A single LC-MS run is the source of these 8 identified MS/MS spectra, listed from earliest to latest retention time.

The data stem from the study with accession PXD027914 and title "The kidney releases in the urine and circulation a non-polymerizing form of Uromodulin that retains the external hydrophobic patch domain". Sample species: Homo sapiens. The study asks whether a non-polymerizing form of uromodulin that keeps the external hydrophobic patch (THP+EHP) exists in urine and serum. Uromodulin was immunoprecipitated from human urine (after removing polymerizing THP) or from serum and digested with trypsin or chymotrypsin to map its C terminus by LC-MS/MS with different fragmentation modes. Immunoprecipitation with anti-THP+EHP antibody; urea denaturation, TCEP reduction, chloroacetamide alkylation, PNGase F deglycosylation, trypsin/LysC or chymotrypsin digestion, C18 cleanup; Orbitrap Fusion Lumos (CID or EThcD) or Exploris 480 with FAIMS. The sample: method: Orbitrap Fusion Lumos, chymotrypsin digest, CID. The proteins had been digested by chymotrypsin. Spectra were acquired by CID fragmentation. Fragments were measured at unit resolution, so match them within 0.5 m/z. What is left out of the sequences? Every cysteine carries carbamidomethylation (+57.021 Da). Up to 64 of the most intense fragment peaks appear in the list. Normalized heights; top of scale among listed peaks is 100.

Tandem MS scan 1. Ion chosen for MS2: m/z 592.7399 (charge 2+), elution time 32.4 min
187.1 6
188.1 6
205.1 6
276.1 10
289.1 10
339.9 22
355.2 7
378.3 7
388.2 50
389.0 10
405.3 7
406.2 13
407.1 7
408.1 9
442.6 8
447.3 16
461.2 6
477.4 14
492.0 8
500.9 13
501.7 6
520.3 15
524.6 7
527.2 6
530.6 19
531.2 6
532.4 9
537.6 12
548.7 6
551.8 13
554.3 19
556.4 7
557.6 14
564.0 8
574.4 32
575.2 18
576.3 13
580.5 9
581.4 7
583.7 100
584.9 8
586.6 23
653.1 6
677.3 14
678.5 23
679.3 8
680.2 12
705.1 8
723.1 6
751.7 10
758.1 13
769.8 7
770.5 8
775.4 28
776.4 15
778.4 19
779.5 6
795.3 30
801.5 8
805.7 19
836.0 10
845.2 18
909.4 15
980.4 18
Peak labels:
m/z 205.1: y1
m/z 447.3: y4
m/z 576.3: y5
m/z 677.3: y6
m/z 778.4: y7
m/z 909.4: y8
m/z 276.1: b2
m/z 407.1: b3
m/z 795.3: b7
m/z 980.4: b9
m/z 187.1: y1-H2O
m/z 188.1: y1-NH3
m/z 583.7: precursor-H2O²⁺
m/z 779.5: y7 isotope
Proposed sequence: CDMTTEGGKW (high)

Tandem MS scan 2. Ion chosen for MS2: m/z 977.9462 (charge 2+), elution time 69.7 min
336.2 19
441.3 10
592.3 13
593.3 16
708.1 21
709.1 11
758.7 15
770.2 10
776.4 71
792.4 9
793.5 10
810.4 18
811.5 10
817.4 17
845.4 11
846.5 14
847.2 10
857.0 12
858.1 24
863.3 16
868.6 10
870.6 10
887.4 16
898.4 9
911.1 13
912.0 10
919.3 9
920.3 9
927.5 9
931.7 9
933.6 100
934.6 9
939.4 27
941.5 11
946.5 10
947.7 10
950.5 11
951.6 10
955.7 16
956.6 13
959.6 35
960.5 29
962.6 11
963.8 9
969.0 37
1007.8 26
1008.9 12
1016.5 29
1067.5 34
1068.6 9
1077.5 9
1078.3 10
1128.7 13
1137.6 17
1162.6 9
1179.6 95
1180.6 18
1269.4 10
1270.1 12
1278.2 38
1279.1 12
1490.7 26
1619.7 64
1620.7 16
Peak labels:
m/z 336.2: y3
m/z 776.4: y7
m/z 939.4: y8
m/z 1016.5: b9
m/z 1179.6: b10
m/z 1490.7: b13
m/z 1619.7: b14
m/z 810.4: b14²⁺
m/z 887.4: b16²⁺
m/z 1162.6: b10-NH3
m/z 969.0: precursor-H2O²⁺
m/z 1180.6: b10 isotope
m/z 1620.7: b14 isotope
Proposed sequence: M[+15.9949]EGIEGRQVYPDVEPGY (fairly high)

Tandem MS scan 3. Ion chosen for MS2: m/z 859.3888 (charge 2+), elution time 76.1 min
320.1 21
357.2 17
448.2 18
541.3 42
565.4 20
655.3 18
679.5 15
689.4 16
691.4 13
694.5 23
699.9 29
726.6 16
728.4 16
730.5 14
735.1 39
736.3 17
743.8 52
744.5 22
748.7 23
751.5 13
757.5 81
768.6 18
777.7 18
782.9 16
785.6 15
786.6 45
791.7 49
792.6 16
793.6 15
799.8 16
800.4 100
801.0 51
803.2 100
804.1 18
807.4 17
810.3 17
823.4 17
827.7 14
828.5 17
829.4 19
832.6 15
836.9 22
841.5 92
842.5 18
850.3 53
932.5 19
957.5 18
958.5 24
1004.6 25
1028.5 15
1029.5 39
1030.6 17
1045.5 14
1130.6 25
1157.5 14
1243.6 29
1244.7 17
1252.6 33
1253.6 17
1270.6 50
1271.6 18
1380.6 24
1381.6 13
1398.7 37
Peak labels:
m/z 320.1: y2
m/z 448.2: y3
m/z 689.4: y5
m/z 803.2: y6
m/z 932.5: y7
m/z 1045.5: y8
m/z 730.5: y12²⁺
m/z 1029.5: b9
m/z 1157.5: b10
m/z 1270.6: b11
m/z 1398.7: b12
m/z 757.5: b13²⁺
m/z 1028.5: y8-NH3
m/z 541.3: b5-NH3
m/z 655.3: b6-H2O
m/z 1252.6: b11-H2O
m/z 1380.6: b12-H2O
m/z 850.3: precursor-H2O²⁺
m/z 804.1: y6 isotope
m/z 1030.6: b9 isotope
m/z 1271.6: b11 isotope
Proposed sequence: EEANNDLENKIQDW (high)

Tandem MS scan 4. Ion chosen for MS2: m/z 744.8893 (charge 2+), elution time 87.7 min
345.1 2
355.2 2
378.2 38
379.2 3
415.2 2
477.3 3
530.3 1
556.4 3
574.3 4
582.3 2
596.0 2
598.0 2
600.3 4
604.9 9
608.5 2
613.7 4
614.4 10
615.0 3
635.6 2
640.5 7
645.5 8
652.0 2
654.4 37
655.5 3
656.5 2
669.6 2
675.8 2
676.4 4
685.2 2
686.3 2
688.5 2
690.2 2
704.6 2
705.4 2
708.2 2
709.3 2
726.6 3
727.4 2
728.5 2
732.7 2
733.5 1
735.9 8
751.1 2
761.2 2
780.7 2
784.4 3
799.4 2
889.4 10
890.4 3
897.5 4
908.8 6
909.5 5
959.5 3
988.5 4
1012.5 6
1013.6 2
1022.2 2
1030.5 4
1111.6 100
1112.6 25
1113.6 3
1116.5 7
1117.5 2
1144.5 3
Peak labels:
m/z 378.2: y3
m/z 477.3: y4
m/z 784.4: b7
m/z 897.5: b8
m/z 1012.5: b9
m/z 1111.6: b10
m/z 604.9: b11²⁺
m/z 654.4: b12²⁺
m/z 574.3: y5-H2O
m/z 645.5: b12-H2O²⁺
m/z 735.9: precursor-H2O²⁺
m/z 379.2: y3 isotope
m/z 1013.6: b9 isotope
m/z 1112.6: b10 isotope
Proposed sequence: GQRLAEELDVPVY (high)

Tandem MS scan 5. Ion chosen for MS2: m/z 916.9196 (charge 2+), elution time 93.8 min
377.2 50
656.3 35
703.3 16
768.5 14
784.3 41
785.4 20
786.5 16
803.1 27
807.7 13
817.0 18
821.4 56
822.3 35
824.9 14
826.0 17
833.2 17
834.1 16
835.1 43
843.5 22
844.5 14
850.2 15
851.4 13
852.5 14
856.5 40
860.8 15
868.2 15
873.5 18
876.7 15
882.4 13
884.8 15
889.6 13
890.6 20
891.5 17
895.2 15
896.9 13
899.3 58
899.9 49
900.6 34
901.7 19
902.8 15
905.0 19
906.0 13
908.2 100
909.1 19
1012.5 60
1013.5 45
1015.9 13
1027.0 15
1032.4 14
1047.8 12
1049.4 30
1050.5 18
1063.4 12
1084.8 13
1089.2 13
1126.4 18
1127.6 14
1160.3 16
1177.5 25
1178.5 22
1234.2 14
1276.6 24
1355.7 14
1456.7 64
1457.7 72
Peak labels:
m/z 377.2: y3
m/z 821.4: y7
m/z 1049.4: y9
m/z 1177.5: y10
m/z 1276.6: y11
m/z 656.3: b6
m/z 784.3: b7
m/z 899.3: b8
m/z 1012.5: b9
m/z 1126.4: b10
m/z 1355.7: b12
m/z 1456.7: b13
m/z 1032.4: y9-NH3
m/z 882.4: b8-NH3
m/z 908.2: precursor-H2O²⁺
m/z 785.4: b7 isotope
m/z 822.3: y7 isotope
m/z 1013.5: b9 isotope
m/z 1050.5: y9 isotope
m/z 1178.5: y10 isotope
m/z 1457.7: b13 isotope
Proposed sequence: EGQIEVQDINDNTPNF (high)

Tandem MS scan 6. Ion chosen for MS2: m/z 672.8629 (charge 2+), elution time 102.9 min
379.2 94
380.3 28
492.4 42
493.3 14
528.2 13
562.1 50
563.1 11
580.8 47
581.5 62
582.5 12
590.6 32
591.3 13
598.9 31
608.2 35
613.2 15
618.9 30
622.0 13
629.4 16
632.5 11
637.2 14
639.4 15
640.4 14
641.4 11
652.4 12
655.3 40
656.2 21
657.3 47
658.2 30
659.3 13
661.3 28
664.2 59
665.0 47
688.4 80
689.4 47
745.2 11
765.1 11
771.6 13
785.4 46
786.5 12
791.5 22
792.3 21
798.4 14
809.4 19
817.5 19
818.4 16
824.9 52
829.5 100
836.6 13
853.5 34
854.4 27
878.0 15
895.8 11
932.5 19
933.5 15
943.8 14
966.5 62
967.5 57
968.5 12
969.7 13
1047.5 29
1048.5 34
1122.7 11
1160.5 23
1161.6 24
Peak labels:
m/z 379.2: y3
m/z 492.4: y4
m/z 591.3: y5
m/z 688.4: y6
m/z 817.5: y7
m/z 932.5: y8
m/z 1047.5: y9
m/z 1160.5: y10
m/z 580.8: y10²⁺
m/z 528.2: b5
m/z 657.3: b6
m/z 853.5: b8
m/z 966.5: b9
m/z 1122.7: b10
m/z 562.1: b10²⁺
m/z 590.6: b11²⁺
m/z 639.4: b6-H2O
m/z 1161.6: b11-H2O
m/z 664.2: precursor-H2O²⁺
m/z 380.3: y3 isotope
m/z 493.3: y4 isotope
m/z 689.4: y6 isotope
Proposed sequence: AILDDEPVIRGF (high)

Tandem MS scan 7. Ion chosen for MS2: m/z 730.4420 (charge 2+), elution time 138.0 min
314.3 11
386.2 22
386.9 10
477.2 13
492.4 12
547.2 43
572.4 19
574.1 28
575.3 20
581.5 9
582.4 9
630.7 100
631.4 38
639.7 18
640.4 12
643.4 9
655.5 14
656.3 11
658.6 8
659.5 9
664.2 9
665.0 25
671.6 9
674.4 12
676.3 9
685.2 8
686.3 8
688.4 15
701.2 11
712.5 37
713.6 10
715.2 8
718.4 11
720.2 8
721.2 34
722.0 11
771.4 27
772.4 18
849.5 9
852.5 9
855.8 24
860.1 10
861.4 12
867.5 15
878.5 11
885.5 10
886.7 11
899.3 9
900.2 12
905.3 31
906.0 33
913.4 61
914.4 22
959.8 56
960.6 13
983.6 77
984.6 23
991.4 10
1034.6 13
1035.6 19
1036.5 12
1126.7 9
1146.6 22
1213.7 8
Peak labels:
m/z 575.3: y5
m/z 688.4: y6
m/z 983.6: y9
m/z 492.4: y9²⁺
m/z 1146.6: y10
m/z 630.7: y11²⁺
m/z 314.3: b3
m/z 477.2: b4
m/z 885.5: b8
m/z 1126.7: b10
m/z 1213.7: b11
m/z 867.5: b8-H2O
m/z 721.2: precursor-H2O²⁺
m/z 984.6: y9 isotope
Proposed sequence: SIIYPVVIKISDL (high)

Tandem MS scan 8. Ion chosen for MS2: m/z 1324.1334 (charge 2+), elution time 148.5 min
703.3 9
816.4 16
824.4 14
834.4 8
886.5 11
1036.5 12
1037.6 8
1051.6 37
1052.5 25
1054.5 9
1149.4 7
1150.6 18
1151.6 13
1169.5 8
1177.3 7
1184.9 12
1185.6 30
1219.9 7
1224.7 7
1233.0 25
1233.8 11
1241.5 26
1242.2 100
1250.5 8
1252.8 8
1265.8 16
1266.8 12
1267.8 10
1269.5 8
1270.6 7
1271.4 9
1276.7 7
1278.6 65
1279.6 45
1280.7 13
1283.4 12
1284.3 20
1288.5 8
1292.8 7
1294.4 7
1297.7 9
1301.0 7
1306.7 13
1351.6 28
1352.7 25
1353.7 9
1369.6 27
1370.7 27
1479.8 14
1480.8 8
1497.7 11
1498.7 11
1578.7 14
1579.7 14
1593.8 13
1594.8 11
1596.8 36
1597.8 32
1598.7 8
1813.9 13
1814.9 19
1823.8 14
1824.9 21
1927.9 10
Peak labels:
m/z 824.4: y7
m/z 1051.6: y10
m/z 1150.6: y11
m/z 1278.6: y12
m/z 1593.8: y15
m/z 1813.9: y17
m/z 834.4: b9
m/z 1054.5: b11
m/z 1169.5: b12
m/z 1270.6: b13
m/z 1369.6: b14
m/z 1497.7: b15
m/z 1596.8: b16
m/z 1823.8: b19
m/z 703.3: b8-H2O
m/z 816.4: b9-H2O
m/z 1036.5: b11-H2O
m/z 1351.6: b14-H2O
m/z 1479.8: b15-H2O
m/z 1578.7: b16-H2O
m/z 1037.6: b11-H2O isotope
m/z 1052.5: y10 isotope
m/z 1279.6: y12 isotope
m/z 1352.7: b14-H2O isotope
m/z 1370.7: b14 isotope
m/z 1480.8: b15-H2O isotope
m/z 1498.7: b15 isotope
m/z 1594.8: y15 isotope
m/z 1597.8: b16 isotope
m/z 1814.9: y17 isotope
Proposed sequence: GTGSM[+15.9949]TGILGYDTVQVGGISDTNQIF (fairly high)